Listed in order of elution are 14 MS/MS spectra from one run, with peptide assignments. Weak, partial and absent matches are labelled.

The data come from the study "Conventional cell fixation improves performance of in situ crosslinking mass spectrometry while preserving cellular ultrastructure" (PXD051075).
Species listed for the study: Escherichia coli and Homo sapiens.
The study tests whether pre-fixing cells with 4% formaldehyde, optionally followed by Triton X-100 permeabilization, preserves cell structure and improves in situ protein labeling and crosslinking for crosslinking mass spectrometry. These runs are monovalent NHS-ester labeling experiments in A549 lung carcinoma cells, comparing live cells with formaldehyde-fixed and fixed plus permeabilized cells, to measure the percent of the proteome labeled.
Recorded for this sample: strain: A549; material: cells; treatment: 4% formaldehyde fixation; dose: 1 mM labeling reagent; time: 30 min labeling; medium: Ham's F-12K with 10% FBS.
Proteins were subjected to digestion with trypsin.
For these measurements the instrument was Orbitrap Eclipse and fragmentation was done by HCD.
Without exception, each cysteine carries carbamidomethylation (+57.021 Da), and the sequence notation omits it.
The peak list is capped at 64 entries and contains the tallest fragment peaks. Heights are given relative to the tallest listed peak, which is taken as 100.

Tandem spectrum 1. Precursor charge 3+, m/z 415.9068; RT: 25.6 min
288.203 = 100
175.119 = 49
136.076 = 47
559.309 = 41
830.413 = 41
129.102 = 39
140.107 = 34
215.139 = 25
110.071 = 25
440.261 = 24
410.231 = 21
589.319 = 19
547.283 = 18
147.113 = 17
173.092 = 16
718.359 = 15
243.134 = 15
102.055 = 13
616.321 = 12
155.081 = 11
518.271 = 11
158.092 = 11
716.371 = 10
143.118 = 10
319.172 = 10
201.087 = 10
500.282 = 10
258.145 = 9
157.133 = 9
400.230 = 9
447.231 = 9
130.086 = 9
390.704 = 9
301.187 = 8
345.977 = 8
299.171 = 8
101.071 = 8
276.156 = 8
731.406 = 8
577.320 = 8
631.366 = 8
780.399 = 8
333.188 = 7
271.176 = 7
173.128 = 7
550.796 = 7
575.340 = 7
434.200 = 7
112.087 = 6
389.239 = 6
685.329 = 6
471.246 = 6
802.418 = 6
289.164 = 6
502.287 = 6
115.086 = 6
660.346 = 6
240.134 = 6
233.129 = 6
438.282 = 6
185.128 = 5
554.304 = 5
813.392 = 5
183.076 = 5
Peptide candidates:
1. KNK[Propionyl]YRPDLR | 0.85
2. none of these | 0.15
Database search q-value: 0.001
Species: Homo sapiens
Annotation: {"y2": 288.20, "y1": 175.12, "imm(Y)": 136.08, "y8^2": 559.31, "y6^2": 410.23, "y1-17": 158.09, "y4": 500.28, "y2-17": 271.18, "y8-17^2": 550.80, "imm(R-17)": 112.09, "b7-17^2": 471.25, "y6-17": 802.42, "y7^2": 502.29}

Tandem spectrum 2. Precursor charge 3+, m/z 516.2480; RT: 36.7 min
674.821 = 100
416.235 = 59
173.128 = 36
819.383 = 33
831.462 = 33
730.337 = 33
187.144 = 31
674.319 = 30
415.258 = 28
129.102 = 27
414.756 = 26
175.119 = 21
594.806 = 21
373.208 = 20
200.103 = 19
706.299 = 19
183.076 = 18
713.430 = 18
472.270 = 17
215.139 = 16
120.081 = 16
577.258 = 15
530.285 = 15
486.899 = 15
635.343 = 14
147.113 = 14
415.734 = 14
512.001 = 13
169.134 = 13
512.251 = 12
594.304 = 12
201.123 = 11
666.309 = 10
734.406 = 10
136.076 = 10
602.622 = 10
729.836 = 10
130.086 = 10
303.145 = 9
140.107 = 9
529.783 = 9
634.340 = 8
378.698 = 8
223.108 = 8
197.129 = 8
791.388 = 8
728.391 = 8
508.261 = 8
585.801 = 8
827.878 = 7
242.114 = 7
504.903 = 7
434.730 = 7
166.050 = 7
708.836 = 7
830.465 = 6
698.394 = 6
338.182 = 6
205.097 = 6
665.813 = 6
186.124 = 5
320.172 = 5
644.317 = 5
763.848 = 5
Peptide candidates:
1. AQCEDDLAEK[Propionyl]RR | 0.85
2. none of these | 0.15
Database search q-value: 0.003
Species: Homo sapiens
Annotation: {"y10^2": 674.32, "y6^2 isotope": 415.26, "y6^2": 414.76, "y1": 175.12, "b2": 200.10, "b2-17": 183.08, "y7^2": 472.27, "y9^2": 594.30, "y11-17^2": 729.84, "y8^2": 529.78, "y5-17": 698.39, "y10-17^2": 665.81}

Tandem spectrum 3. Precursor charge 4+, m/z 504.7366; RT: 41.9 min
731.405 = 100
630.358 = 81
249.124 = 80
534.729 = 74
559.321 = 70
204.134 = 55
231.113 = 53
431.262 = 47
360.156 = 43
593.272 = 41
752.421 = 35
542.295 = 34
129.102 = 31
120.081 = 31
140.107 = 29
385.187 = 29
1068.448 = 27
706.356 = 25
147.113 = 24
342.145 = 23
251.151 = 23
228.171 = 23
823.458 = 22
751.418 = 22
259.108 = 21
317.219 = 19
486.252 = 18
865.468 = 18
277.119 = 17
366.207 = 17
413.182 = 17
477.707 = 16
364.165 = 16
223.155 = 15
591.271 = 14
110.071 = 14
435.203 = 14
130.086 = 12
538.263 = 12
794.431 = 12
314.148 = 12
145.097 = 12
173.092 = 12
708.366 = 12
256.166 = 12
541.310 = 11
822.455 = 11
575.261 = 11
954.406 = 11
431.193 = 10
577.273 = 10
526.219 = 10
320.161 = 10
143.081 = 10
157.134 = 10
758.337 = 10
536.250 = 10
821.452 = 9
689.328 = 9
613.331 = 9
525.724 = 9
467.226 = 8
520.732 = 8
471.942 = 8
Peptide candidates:
1. TGVHHYSGN[Deamidated]NIELGTACGK | 0.85
2. none of these | 0.15
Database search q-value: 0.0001
Species: Homo sapiens
Annotation: {"b10^2": 534.73, "y2": 204.13, "y6": 593.27, "y1-18": 129.10, "b10": 1068.45, "y7": 706.36, "y1": 147.11, "b9^2": 477.71, "y3": 364.17, "b11^2": 591.27, "imm(H)": 110.07, "y4": 435.20, "y1-17": 130.09, "y6-18": 575.26, "b9": 954.41, "b10-17^2": 526.22, "y5": 536.25, "y7-17": 689.33, "b10-18^2": 525.72}

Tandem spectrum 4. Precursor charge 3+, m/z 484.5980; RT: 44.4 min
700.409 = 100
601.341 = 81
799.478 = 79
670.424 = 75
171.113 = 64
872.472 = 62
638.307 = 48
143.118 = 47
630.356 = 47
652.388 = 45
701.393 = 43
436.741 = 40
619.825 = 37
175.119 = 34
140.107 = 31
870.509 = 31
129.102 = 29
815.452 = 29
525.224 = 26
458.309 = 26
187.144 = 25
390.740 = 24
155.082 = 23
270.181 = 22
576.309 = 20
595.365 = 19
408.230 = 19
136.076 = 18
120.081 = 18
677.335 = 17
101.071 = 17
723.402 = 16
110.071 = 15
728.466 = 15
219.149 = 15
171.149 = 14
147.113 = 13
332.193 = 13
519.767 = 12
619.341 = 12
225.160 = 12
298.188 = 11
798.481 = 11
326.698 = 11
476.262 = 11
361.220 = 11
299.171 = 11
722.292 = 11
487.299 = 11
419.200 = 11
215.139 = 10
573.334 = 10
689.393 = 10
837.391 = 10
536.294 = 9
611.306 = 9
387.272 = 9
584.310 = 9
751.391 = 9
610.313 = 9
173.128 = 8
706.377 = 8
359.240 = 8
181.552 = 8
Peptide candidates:
1. MGHAGAIIAGGK[Propionyl]GGAK | 0.40
2. none of these | 0.60
Annotation: {"b7": 638.31, "y7": 630.36, "y8": 701.39, "y1-18": 129.10, "b6": 525.22, "imm(H)": 110.07, "y1": 147.11, "y4": 332.19, "y6": 573.33, "b8": 751.39, "a7": 610.31}

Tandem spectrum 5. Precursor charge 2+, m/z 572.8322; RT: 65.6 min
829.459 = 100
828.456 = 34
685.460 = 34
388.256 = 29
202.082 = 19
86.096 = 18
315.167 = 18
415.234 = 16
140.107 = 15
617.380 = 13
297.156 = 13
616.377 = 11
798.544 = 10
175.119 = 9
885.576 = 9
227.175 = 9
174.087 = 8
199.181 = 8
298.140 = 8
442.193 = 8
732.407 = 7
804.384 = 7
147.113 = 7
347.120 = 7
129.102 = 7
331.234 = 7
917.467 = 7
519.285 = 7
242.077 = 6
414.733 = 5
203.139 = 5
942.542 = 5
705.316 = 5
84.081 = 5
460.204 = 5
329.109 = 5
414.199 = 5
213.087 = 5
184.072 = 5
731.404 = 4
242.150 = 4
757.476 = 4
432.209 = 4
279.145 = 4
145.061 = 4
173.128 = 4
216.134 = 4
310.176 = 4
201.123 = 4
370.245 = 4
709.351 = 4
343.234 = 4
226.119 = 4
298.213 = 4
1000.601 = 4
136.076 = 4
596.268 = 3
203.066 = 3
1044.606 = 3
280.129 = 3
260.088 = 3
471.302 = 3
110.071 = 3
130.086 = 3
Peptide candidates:
1. GSDSLIK[Propionyl]GK[Propionyl]K | 0.90
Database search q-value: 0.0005
Species: Homo sapiens
Annotation: {"y5": 685.46, "y3": 388.26, "imm(L/I)": 86.10, "y6": 798.54, "y7": 885.58, "b5-18": 442.19, "y1": 147.11, "b4": 347.12, "y1-18": 129.10, "y2": 331.23, "b3-18": 242.08, "imm(K-17)": 84.08, "b5": 460.20, "b4-18": 329.11, "a5": 432.21, "b2": 145.06, "y3-18": 370.25, "y5^2": 343.23, "y8": 1000.60, "b3": 260.09, "y1-17": 130.09}

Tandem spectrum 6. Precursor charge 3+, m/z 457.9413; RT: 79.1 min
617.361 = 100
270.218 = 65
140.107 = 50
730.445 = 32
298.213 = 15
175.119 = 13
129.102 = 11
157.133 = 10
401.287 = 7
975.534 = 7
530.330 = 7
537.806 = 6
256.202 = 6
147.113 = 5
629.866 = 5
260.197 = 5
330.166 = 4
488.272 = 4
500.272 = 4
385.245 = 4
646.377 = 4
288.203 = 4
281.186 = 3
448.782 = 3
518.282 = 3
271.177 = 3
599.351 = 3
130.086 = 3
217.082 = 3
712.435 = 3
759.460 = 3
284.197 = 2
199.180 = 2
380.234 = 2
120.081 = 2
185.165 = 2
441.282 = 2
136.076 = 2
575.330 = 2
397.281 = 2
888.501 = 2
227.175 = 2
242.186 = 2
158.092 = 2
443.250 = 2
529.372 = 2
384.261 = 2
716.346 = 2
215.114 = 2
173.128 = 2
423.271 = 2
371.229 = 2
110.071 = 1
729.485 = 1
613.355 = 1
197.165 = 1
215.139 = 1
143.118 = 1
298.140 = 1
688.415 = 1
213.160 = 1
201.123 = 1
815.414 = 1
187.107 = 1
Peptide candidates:
1. LK[Propionyl]VSELKEELK | 0.90
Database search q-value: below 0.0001
Species: Homo sapiens
Annotation: {"a2": 270.22, "b2": 298.21, "y1-18": 129.10, "y8": 975.53, "y9^2": 537.81, "y1": 147.11, "y10^2": 629.87, "y2": 260.20, "internal SEL": 330.17, "y8^2": 488.27, "y4-18": 500.27, "y5": 646.38, "b2-17": 281.19, "y4": 518.28, "y1-17": 130.09, "y6": 759.46, "y6^2": 380.23, "b3": 397.28, "y7": 888.50, "y2-18": 242.19, "y3-18": 371.23, "b5": 613.36}

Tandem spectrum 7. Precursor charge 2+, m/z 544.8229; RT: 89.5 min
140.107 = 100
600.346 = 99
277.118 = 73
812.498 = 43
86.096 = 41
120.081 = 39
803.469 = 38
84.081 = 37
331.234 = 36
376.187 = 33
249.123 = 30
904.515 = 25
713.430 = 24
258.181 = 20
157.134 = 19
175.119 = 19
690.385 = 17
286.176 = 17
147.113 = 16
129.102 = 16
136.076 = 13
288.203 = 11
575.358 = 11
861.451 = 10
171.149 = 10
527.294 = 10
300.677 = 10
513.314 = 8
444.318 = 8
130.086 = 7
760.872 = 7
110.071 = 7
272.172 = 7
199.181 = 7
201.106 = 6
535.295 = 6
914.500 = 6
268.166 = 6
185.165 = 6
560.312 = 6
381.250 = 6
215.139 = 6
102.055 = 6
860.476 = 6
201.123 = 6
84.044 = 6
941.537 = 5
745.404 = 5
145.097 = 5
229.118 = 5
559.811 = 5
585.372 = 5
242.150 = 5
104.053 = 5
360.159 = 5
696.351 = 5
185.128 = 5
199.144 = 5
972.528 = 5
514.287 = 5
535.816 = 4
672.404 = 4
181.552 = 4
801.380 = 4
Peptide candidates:
1. K[Propionyl]TLDMIK[Propionyl]K | 0.85
2. [Propionyl]-KTLDMIK[Propionyl]K | 0.05
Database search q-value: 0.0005
Annotation for the first candidate: {"imm(L/I)": 86.10, "y6": 803.47, "imm(K-17)": 84.08, "y2": 331.23, "y7": 904.52, "a2": 258.18, "a1": 157.13, "y5": 690.39, "b2": 286.18, "y1": 147.11, "y1-18": 129.10, "y4": 575.36, "y3": 444.32, "y1-17": 130.09, "b2-18": 268.17, "b3-18": 381.25, "imm(M)": 104.05, "internal LDM": 360.16, "b4": 514.29, "parent-18^2": 535.82}

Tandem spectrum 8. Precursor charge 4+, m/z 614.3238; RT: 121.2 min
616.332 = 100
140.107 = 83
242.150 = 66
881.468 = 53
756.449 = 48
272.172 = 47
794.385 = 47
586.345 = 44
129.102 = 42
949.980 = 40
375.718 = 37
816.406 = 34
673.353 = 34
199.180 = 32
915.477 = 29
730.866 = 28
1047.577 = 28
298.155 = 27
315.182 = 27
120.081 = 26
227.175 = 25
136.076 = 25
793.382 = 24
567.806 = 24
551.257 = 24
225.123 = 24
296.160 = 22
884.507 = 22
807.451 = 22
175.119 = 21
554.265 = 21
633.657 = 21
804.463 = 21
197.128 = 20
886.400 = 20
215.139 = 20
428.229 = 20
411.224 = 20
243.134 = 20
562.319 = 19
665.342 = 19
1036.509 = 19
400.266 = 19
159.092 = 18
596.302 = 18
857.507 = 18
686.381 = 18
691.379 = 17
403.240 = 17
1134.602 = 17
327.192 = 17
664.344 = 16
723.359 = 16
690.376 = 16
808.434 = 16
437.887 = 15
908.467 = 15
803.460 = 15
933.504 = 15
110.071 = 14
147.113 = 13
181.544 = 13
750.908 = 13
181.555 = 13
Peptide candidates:
1. GK[Propionyl]WKPPMIDNPSYQGIWKPR | 0.90
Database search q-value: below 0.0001
Species: Homo sapiens
Annotation: {"y10^2": 616.33, "b2": 242.15, "b7": 881.47, "y6": 756.45, "y2": 272.17, "y4": 586.35, "y16^2": 949.98, "b6^2": 375.72, "y11^2": 673.35, "y12^2": 730.87, "y8": 1047.58, "internal WK": 315.18, "imm(Y)": 136.08, "y9^2": 567.81, "b2-17": 225.12, "y7": 884.51, "y1": 175.12, "internal PPMID": 554.27, "y16^3": 633.66, "b3": 428.23, "y10^3": 411.22, "y3": 400.27, "imm(W)": 159.09, "y9": 1134.60, "b5^2": 327.19, "y11-18^2": 664.34}

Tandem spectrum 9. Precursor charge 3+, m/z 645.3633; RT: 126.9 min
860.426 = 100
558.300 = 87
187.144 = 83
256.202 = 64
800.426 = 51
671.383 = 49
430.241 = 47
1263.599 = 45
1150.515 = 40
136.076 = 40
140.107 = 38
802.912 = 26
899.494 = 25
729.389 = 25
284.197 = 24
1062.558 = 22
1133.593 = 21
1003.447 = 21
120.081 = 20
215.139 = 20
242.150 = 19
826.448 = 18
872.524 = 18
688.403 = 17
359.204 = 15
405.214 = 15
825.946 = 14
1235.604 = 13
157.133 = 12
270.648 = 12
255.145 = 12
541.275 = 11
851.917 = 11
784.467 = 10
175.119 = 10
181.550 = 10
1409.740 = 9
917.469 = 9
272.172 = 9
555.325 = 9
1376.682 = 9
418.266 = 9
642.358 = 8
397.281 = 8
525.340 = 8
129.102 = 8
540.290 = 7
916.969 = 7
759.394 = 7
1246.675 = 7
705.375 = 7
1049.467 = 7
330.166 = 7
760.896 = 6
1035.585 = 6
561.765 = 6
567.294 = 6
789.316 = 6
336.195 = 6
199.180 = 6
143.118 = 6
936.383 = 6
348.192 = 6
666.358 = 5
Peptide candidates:
1. K[Propionyl]VIQYLAYVASSHK[Propionyl]SK | 0.80
2. [Propionyl]-KVIQYLAYVASSHK[Propionyl]SK | 0.05
Species: Homo sapiens
Annotation for the first candidate: {"y10-18^2": 558.30, "a2": 256.20, "y7": 800.43, "imm(Y)": 136.08, "y8": 899.49, "y6": 729.39, "b2": 284.20, "y9": 1062.56, "y10": 1133.59, "internal IQ": 242.15, "y14^2 isotope": 826.45, "b7": 872.52, "b5": 688.40, "internal IQY": 405.21, "y14^2": 825.95, "a1": 157.13, "b6-17": 784.47, "y12": 1409.74, "y4": 555.33, "y3": 418.27, "y5": 642.36, "b3": 397.28, "b4": 525.34, "y1-18": 129.10, "y11": 1246.68, "y12^2": 705.38, "y13-17^2": 760.90, "b8": 1035.59, "b5-17^2": 336.20, "internal YLA": 348.19}

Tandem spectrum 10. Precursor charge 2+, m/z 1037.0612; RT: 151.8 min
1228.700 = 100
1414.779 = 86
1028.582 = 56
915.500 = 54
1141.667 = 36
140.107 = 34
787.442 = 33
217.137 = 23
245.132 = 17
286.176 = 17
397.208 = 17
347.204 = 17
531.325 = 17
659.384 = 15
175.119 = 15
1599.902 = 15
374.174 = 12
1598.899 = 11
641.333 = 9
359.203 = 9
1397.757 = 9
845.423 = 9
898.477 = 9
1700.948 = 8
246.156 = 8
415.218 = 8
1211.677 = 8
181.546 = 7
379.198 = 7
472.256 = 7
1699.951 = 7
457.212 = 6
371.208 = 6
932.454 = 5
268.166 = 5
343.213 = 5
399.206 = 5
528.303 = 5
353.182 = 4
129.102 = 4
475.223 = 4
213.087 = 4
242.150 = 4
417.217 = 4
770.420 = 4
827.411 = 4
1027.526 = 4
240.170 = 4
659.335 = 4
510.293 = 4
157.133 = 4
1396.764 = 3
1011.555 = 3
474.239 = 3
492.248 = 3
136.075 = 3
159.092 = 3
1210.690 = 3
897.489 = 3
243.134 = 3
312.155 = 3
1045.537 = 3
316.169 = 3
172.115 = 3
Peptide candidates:
1. MLETK[Propionyl]WSLLQQQK[Propionyl]TAR | 0.90
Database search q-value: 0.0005
Species: Homo sapiens
Annotation: {"y10": 1228.70, "y11": 1414.78, "y8": 1028.58, "y7": 915.50, "y9": 1141.67, "y6": 787.44, "a2": 217.14, "b2": 245.13, "internal TK[Propionyl]": 286.18, "internal ETK[Propionyl]-18": 397.21, "y3": 347.20, "y4": 531.33, "y5": 659.38, "y1": 175.12, "y12 isotope": 1599.90, "b3": 374.17, "y12": 1598.90, "b5-18": 641.33, "y11-17": 1397.76, "b6": 845.42, "y7-17": 898.48, "y13 isotope": 1700.95, "y2": 246.16, "internal ETK[Propionyl]": 415.22, "y10-17": 1211.68, "internal TK[Propionyl]W": 472.26, "y13": 1699.95, "b4-18": 457.21, "internal K[Propionyl]W": 371.21, "b7": 932.45, "internal TK[Propionyl]-18": 268.17, "internal K[Propionyl]W-28": 343.21, "internal LETK[Propionyl]": 528.30, "b4": 475.22, "internal LQ": 242.15, "y6-17": 770.42, "b6-18": 827.41, "b8-18": 1027.53, "y11-18": 1396.76, "y8-17": 1011.56, "imm(W)": 159.09, "y10-18": 1210.69, "y7-18": 897.49, "internal LE": 243.13, "b8": 1045.54}

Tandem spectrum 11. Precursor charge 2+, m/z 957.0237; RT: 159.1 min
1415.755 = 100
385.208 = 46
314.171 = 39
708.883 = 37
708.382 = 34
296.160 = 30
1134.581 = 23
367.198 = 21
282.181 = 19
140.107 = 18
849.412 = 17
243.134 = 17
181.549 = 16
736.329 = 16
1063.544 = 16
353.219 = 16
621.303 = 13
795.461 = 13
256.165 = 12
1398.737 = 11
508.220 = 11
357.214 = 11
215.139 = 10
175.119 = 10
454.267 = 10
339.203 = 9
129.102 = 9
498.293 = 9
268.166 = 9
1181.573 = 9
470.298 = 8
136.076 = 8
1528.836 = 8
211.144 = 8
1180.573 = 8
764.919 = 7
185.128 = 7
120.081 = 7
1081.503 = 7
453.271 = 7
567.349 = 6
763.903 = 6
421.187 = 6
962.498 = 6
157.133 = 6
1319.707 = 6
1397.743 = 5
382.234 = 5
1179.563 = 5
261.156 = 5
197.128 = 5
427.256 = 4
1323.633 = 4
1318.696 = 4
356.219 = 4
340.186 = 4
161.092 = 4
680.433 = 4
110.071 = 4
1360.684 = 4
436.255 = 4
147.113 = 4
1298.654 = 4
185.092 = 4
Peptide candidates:
1. ELAALPK[Propionyl]ATILDLSCNK | 0.90
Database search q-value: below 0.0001
Species: Homo sapiens
Annotation: {"y12": 1415.76, "b4": 385.21, "b3": 314.17, "y12^2 isotope": 708.88, "y12^2": 708.38, "b3-18": 296.16, "y10": 1134.58, "b4-18": 367.20, "internal PK[Propionyl]": 282.18, "y7": 849.41, "b2": 243.13, "y6": 736.33, "y9": 1063.54, "internal PK[Propionyl]A": 353.22, "y5": 621.30, "internal K[Propionyl]A": 256.17, "y12-17": 1398.74, "y4": 508.22, "a4": 357.21, "a2": 215.14, "internal PK[Propionyl]AT": 454.27, "y1-18": 129.10, "b5": 498.29, "a5": 470.30, "y13": 1528.84, "internal LP": 211.14, "y13^2": 764.92, "internal LA": 185.13, "internal PK[Propionyl]ATI": 567.35, "y3": 421.19, "y8": 962.50, "internal LA-28": 157.13, "y11 isotope": 1319.71, "y12-18": 1397.74, "y2": 261.16, "y11": 1318.70, "internal PK[Propionyl]ATIL": 680.43, "y1": 147.11}

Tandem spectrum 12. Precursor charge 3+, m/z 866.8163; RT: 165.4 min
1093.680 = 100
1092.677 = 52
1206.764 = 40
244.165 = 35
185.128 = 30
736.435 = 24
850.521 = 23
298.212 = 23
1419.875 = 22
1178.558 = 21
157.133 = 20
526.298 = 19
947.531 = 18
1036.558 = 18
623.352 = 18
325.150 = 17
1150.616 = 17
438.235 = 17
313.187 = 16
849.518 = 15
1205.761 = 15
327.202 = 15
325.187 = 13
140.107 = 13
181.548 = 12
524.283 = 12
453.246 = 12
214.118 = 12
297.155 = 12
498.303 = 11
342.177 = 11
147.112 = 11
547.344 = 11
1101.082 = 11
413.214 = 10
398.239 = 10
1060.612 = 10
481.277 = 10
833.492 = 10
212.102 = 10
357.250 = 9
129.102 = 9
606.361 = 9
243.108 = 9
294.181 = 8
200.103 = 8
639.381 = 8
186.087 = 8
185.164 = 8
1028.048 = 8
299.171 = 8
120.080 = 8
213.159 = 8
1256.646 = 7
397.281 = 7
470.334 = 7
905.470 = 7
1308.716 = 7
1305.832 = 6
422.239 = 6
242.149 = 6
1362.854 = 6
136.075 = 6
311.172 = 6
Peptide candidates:
1. ALIVEPSRELAEQTLNNIK[Propionyl]QFK as its M+1 isotope | 0.90
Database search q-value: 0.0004
Species: Homo sapiens
Annotation: {"b2": 185.13, "b3": 298.21, "a2": 157.13, "internal NNIK[Propionyl]": 526.30, "y7": 947.53, "y17^2": 1036.56, "y19^2": 1150.62, "internal LNN": 342.18, "y1": 147.11, "y18^2": 1101.08, "y8": 1060.61, "y6": 833.49, "y1-18": 129.10, "y4": 606.36, "y2": 294.18, "y17-17^2": 1028.05, "imm(F)": 120.08, "b4": 397.28, "b12": 1308.72, "y3": 422.24}

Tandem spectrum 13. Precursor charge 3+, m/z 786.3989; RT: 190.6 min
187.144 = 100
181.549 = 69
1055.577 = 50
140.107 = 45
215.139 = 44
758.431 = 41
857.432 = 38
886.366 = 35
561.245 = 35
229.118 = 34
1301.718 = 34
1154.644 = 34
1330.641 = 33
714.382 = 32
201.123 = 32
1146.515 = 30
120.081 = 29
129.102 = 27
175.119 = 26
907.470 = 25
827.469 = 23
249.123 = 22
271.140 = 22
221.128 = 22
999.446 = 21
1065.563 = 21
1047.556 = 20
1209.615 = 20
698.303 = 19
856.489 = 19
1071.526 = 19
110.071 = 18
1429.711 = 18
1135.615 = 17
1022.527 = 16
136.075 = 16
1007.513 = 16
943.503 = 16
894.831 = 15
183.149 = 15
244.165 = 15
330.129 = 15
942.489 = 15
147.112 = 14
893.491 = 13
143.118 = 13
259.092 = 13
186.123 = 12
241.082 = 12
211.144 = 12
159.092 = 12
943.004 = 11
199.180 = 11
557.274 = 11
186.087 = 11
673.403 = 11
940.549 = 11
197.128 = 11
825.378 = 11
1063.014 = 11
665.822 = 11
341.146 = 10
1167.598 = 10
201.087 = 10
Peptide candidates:
1. TLEEAVGNIVK[Propionyl]FLGMHPCER as its M+1 isotope | 0.90
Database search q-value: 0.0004
Species: Homo sapiens
Annotation: {"a2": 187.14, "b2": 215.14, "y14^2": 857.43, "y7": 886.37, "y4": 561.25, "y10": 1330.64, "y9": 1146.52, "imm(F)": 120.08, "y1": 175.12, "internal VGN": 271.14, "y8": 999.45, "y5": 698.30, "y18^2": 1071.53, "imm(H)": 110.07, "y11": 1429.71, "internal EEA": 330.13, "y16^2": 942.49, "b2-18": 197.13, "y18-17^2": 1063.01, "y10^2": 665.82, "y5-17^2": 341.15}

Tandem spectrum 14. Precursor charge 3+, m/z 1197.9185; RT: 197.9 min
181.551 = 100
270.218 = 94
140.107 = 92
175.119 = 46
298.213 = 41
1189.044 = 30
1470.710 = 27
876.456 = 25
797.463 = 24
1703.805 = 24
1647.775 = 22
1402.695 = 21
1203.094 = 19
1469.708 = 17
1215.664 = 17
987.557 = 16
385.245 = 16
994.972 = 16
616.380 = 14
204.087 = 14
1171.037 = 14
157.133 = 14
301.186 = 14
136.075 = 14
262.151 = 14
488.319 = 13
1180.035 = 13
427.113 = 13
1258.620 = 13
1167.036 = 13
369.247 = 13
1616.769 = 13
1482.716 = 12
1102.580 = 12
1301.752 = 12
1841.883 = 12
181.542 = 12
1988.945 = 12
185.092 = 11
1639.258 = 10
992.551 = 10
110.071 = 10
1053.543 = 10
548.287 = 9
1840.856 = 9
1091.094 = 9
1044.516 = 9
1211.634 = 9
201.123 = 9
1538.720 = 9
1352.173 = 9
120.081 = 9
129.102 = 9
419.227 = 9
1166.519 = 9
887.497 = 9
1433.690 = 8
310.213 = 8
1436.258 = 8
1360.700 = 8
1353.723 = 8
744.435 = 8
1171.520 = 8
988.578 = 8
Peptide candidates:
1. K[Propionyl]LSDQCTGLQ[Deamidated]GFLVFHSFGGGTGSGFTSLLMER | 0.20
2. K[Propionyl]LSDQCTGLQGFLVFHSFGGGTGSGFTSLLMER as its M+1 isotope | 0.15
3. none of these | 0.65
Annotation for the first candidate: {"a2": 270.22, "y1": 175.12, "b2": 298.21, "y15 isotope": 1470.71, "y17": 1703.81, "y31^2": 1647.78, "y27^2": 1402.70, "y15": 1469.71, "b3": 385.25, "a1": 157.13, "y24-17^2": 1258.62, "y16": 1616.77, "y28^2": 1482.72, "y31-17^2": 1639.26, "imm(H)": 110.07, "y9": 1053.54, "y4": 548.29, "y18": 1840.86, "y26^2": 1352.17, "imm(F)": 120.08, "b10-17": 1171.52}